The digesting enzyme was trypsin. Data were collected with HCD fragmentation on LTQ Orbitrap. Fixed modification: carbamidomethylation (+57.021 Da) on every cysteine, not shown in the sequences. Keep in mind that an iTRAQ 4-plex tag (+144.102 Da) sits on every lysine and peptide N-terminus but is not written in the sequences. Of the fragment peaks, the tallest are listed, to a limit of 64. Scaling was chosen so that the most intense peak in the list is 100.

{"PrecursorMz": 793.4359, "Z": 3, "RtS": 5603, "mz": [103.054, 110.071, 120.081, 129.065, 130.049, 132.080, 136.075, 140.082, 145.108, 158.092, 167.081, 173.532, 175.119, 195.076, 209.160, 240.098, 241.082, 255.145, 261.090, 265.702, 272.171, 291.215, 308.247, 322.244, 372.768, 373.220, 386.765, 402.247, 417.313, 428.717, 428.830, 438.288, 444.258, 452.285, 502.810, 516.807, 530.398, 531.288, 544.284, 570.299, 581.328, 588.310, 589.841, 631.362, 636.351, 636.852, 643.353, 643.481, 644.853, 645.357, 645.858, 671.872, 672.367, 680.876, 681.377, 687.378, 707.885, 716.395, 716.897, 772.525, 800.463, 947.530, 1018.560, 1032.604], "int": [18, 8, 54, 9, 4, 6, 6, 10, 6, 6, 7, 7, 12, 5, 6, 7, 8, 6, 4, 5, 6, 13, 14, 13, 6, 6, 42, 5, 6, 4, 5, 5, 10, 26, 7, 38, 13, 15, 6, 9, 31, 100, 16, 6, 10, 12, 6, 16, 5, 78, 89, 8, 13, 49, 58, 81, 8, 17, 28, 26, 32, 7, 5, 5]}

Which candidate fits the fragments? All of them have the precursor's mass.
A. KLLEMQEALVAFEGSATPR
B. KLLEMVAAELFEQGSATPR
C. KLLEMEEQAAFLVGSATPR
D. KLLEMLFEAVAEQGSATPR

C. Number of matched b and y ions: 15 for A, 15 for B, 25 for C and 15 for D.

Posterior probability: 0.99
Fragment annotation:
- Imm-F, 120.081
- tag ion, 145.108
- y1-NH3, 158.092
- y1, 175.119
- b1^2, 209.160
- y2-NH3, 255.145
- int EM, 261.090
- b2^2, 265.702
- y2, 272.171
- b3^2, 322.244
- y3, 373.220
- b4^2, 386.765
- b1, 417.313
- y4, 444.258
- b5^2, 452.285
- b6^2, 516.807
- b2, 530.398
- y5, 531.288
- y6-H2O, 570.299
- b7^2, 581.328
- y6, 588.310
- b8-H2O^2, 636.351
- b8-NH3^2, 636.852
- b3, 643.481
- b8^2, 645.357
- b8^2 13C, 645.858
- b9-H2O^2, 671.872
- b9-NH3^2, 672.367
- b9^2, 680.876
- b9^2 13C, 681.377
- y7, 687.378
- b10-NH3^2, 707.885
- b10^2, 716.395
- b10^2 13C, 716.897
- b4, 772.525
- y8, 800.463
- y9, 947.530
- y10, 1018.560
- b6, 1032.604